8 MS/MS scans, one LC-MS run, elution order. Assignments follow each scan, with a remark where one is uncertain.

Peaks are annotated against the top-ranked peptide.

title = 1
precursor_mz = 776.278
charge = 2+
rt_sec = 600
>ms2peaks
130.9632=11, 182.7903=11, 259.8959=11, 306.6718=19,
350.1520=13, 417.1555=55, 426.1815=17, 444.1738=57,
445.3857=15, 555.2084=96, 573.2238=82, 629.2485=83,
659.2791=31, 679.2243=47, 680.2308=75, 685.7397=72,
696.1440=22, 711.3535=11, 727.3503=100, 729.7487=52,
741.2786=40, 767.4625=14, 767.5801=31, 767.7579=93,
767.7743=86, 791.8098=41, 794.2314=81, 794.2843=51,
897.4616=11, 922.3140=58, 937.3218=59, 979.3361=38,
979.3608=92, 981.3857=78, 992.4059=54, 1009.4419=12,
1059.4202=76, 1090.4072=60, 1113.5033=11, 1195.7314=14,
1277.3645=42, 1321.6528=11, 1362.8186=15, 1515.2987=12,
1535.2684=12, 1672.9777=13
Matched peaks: 679.22 is y_4 | 922.31 is y_6 | 979.34 is y_7 | 444.17 is b_4 | 555.21 is b_5-H2O | 767.76 is p-NH3 2+
First choice: EQDAEGQDY[+79.9663]C[+57.0215]TR
ID confidence: 0.90
Lower-ranked matches: n/a

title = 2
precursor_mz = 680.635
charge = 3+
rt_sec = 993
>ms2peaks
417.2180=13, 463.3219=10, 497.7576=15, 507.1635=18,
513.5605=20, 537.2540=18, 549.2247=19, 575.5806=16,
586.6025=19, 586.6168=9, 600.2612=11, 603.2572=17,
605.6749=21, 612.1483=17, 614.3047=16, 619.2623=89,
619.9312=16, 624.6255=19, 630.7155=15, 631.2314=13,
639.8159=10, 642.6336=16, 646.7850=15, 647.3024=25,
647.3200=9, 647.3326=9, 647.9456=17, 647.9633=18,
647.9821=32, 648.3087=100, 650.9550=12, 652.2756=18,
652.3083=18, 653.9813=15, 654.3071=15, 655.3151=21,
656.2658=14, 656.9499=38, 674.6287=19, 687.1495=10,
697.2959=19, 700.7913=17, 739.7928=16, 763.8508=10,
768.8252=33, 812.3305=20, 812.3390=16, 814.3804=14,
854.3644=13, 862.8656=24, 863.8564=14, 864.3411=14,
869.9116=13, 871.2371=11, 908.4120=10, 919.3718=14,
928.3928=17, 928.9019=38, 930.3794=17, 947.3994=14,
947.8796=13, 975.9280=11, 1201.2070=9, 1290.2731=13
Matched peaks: 647.30 is y_6 | 768.83 is y_14 2+ | 812.34 is y_15 2+ | 862.87 is y_16 2+ | 575.58 is y_16 3+ | 928.39 is y_17 2+ | 417.22 is b_4 | 697.30 is b_13 2+ | 947.40 is b_18 2+ | 619.26 is y_11-H2O 2+ | 854.36 is y_16-NH3 2+ | 919.37 is y_17-H2O 2+ | 975.93 is y_18-H2O 2+ | 648.31 is b_13-H3PO4 2+ | 647.98 is p-H3PO4 3+ | 674.63 is p-H2O 3+
First choice: ALMTSHGSVEGRS[+79.9663]PSSNDK
ID confidence: 0.80
Lower-ranked matches: ALMTSHGS[+79.9663]VEGRSPSSNDK 0.05

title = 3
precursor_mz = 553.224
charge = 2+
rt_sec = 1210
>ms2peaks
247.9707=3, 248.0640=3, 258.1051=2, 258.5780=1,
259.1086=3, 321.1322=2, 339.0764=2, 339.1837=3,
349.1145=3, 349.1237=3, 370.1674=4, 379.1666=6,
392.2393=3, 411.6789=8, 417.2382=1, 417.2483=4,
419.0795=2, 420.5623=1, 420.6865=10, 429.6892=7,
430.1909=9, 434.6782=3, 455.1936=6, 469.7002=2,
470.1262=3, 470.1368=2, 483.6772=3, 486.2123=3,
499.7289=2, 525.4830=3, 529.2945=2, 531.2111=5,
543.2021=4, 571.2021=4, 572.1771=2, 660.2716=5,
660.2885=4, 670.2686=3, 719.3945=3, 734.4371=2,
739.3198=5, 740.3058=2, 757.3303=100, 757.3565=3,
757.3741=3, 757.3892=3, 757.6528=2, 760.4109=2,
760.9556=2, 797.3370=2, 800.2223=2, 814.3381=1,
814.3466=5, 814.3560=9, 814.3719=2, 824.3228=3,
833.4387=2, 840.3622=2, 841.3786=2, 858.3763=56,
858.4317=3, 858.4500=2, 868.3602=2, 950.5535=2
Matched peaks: 417.25 is y_3 | 660.27 is y_4 | 757.33 is y_5 | 379.17 is y_5 2+ | 858.38 is y_6 | 429.69 is y_6 2+ | 349.11 is b_3 | 739.32 is y_5-H2O | 740.31 is y_5-NH3 | 370.17 is y_5-H2O 2+ | 840.36 is y_6-H2O | 420.69 is y_6-H2O 2+ | 800.22 is b_6-H2O
First choice: SC[+57.0215]TPY[+79.9663]ELR
ID confidence: 0.99
Lower-ranked matches: n/a

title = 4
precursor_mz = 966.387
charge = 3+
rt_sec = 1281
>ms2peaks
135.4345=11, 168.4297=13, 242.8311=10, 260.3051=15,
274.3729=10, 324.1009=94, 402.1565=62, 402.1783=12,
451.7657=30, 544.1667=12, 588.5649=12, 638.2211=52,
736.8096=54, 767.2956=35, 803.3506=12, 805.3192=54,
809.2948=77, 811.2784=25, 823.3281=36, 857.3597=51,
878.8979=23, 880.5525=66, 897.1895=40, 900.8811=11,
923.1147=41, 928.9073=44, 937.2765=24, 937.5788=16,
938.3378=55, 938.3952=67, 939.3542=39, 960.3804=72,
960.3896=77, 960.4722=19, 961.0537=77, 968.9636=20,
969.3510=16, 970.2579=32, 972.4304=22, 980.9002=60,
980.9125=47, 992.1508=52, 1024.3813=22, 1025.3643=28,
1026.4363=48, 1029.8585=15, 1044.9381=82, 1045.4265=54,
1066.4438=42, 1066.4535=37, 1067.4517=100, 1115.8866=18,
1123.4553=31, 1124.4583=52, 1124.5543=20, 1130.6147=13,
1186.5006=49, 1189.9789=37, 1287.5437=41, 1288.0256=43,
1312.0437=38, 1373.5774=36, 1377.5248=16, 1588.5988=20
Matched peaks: 809.29 is y_6 | 1024.38 is y_9 | 1123.46 is y_10 | 1066.44 is y_19 2+ | 1287.54 is y_23 2+ | 324.10 is b_2 | 638.22 is b_5 | 980.90 is b_17 2+ | 1044.94 is b_19 2+ | 960.38 is p-H2O 3+
First choice: YC[+57.0215]ADQQPENHEVDTSVSGAGC[+57.0215]TTY[+79.9663]K
ID confidence: 0.90
Lower-ranked matches: n/a

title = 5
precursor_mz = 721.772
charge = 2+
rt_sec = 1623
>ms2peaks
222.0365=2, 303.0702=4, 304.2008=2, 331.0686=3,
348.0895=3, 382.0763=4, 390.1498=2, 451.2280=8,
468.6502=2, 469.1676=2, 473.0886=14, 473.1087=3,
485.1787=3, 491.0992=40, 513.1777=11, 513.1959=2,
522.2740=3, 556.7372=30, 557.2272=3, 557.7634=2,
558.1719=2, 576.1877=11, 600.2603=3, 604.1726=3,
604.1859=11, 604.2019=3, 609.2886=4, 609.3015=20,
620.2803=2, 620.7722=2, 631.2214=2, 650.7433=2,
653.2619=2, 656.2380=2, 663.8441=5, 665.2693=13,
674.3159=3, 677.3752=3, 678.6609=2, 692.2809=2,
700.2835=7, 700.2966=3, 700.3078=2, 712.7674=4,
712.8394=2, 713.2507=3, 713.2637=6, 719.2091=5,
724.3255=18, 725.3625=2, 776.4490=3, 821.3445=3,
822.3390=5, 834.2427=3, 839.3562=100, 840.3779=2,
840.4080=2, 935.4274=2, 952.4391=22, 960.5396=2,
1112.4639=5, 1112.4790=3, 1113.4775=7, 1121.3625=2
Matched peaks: 451.23 is y_3 | 522.27 is y_4 | 609.30 is y_5 | 724.33 is y_6 | 839.36 is y_7 | 952.44 is y_8 | 1112.46 is y_9 | 556.74 is y_9 2+ | 600.26 is y_10 2+ | 331.07 is b_2 | 491.10 is b_3 | 604.19 is b_4 | 719.21 is b_5 | 834.24 is b_6 | 821.34 is y_7-H2O | 822.34 is y_7-NH3 | 935.43 is y_8-NH3 | 473.09 is b_3-H2O | 1121.36 is b_9-H2O | 303.07 is a_2 | 576.19 is a_4 | 712.77 is p-H2O 2+ | 713.25 is p-NH3 2+ | 713.26 is p-H2O 2+ iso1
First choice: Y[+79.9663]SC[+57.0215]IDDSAFER
ID confidence: 0.99
Lower-ranked matches: n/a

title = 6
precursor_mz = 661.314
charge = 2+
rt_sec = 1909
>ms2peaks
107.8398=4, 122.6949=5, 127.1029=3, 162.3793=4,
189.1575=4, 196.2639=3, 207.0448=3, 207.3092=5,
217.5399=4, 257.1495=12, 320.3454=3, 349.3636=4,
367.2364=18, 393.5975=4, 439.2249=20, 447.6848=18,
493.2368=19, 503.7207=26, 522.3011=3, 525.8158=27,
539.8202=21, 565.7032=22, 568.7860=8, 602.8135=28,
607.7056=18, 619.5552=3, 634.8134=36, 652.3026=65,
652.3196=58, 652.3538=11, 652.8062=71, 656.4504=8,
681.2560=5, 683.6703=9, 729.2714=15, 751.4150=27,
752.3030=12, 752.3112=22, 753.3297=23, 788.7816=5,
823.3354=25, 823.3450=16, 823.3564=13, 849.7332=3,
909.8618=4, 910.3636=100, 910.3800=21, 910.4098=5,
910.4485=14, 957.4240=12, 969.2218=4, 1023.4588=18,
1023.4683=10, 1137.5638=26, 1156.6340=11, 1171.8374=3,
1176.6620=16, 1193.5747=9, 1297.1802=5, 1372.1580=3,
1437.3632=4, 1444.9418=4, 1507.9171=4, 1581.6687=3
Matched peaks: 681.26 is y_4 | 752.30 is y_5 | 823.34 is y_6 | 910.36 is y_7 | 1023.46 is y_8 | 1193.57 is y_10 | 503.72 is y_8-NH3 2+ | 751.42 is b_8-H2O | 652.30 is p-H2O 2+ | 652.81 is p-NH3 2+
First choice: QGLISAAQYY[+79.9663]K
ID confidence: 0.75
Lower-ranked matches: QGLISAAQY[+79.9663]YK 0.20

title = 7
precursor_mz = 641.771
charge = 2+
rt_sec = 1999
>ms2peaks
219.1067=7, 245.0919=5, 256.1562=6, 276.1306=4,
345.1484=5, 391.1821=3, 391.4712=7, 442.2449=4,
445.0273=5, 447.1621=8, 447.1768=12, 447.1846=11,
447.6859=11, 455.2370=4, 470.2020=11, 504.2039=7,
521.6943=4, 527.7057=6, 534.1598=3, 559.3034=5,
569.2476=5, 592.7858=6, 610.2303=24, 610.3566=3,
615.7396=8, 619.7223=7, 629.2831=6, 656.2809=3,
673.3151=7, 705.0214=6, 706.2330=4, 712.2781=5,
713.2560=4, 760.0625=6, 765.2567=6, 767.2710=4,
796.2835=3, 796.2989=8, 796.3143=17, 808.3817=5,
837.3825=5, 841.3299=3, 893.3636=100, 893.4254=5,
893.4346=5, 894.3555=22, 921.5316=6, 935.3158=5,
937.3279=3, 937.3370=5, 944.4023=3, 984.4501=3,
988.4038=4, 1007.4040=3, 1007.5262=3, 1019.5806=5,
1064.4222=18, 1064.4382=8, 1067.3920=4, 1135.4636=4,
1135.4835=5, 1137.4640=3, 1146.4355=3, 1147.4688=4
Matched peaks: 447.16 is y_3 | 610.23 is y_4 | 796.30 is y_5 | 893.36 is y_6 | 447.18 is y_6 2+ | 1007.40 is y_7 | 504.20 is y_7 2+ | 1064.42 is y_8 | 1135.46 is y_9 | 276.13 is b_3 | 673.32 is b_6 | 470.20 is b_5-NH3 | 656.28 is b_6-NH3 | 592.79 is p-H3PO4 2+ | 447.69 is y_6 2+ iso1
First choice: FAGNPWYY[+79.9663]GK
ID confidence: 0.95
Lower-ranked matches: n/a

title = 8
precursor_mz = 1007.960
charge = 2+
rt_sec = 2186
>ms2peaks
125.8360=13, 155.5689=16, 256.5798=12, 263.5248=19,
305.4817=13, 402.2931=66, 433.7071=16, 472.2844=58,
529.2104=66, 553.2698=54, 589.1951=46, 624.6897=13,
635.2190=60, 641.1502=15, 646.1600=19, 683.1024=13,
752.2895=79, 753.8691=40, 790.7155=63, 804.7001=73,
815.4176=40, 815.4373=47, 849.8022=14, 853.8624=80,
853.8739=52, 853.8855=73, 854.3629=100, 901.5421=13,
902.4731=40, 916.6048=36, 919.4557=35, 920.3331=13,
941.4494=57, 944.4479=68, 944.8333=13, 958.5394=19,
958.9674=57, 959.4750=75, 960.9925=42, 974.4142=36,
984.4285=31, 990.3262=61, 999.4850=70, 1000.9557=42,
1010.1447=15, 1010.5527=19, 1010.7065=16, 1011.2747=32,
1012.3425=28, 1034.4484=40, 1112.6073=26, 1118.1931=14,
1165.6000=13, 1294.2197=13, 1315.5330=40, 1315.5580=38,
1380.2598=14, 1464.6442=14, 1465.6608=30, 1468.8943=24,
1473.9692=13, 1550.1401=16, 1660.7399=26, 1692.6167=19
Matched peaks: 815.42 is y_7 | 902.47 is y_8 | 1112.61 is y_10 | 472.28 is b_4 | 1315.53 is b_11 | 958.97 is p-H3PO4 2+ | 959.48 is p-H3PO4 2+ iso1
First choice: IKTEPS[+79.9663]S[+79.9663]PLSDPSDIIR
ID confidence: 0.85
Lower-ranked matches: n/a

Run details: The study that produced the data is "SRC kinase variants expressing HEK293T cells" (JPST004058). The origin of the sample is Homo sapiens. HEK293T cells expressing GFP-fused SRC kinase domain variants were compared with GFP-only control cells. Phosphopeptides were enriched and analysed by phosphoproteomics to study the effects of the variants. Experimental condition: strain: HEK293T; material: cell lysate; extract: TiO2 phosphopeptide enrichment. Digestion: trypsin.